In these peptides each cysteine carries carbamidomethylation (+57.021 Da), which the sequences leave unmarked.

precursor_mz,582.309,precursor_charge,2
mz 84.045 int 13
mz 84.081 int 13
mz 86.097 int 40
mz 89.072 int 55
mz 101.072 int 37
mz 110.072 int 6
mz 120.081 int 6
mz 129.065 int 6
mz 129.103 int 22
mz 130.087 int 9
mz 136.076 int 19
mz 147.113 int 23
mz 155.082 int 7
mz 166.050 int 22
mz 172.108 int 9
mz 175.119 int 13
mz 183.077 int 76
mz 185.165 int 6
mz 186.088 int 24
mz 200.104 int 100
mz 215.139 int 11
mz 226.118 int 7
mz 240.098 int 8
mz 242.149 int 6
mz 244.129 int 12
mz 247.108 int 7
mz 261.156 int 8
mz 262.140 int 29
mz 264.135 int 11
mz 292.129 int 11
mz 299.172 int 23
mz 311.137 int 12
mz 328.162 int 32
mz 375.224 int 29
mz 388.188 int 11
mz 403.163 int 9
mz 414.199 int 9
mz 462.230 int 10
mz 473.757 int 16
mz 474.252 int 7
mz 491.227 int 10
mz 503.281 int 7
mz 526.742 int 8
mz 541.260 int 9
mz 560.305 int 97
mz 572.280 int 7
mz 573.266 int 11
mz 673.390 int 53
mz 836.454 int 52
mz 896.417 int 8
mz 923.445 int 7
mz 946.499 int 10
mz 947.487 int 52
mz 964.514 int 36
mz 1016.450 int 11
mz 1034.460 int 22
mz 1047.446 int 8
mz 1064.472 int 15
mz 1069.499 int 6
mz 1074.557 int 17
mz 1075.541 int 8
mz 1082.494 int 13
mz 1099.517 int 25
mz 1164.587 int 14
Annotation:
- 147.113: y1
- 262.140: y2
- 375.224: y3
- 503.281: y4
- 560.305: y5
- 673.390: y6
- 836.454: y7
- 964.514: y8
- 200.104: b2
- 328.162: b3
- 491.227: b4
- 129.103: y1-H2O
- 130.087: y1-NH3
- 244.129: y2-H2O
- 946.499: y8-H2O
- 947.487: y8-NH3
- 473.757: y8-H2O++
- 474.252: y8-NH3++
- 1074.557: y9-H2O
- 1075.541: y9-NH3
- 183.077: b2-NH3
- 311.137: b3-NH3
- 172.108: a2
- 186.088: internal GQ
- 242.149: internal QL
- 264.135: internal QY-CO
- 292.129: internal QY
- 299.172: internal IGQ
- 414.199: internal GQLD
- 84.045: immonium Q-NH3
- 84.081: immonium K-NH3
- 86.097: immonium L/I
- 101.072: immonium Q
- 136.076: immonium Y
Top candidate: AQQYIGQLDK, almost certain
Formula: C51H82N14O17
Theoretical neutral mass: 1162.5982 Da
Intensity explained: 72%
Backbone bonds with an ion: 8 of 9
Protein's organism: Sordaria macrospora
Precursor neutral mass: 1162.603 Da

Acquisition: The sample derives from Sordaria macrospora. Protein cleavage by trypsin. Recorded on Q Exactive HF. These are deconvoluted peaks, so an ion of higher charge, the precursor included, can appear at its 1+ m/z.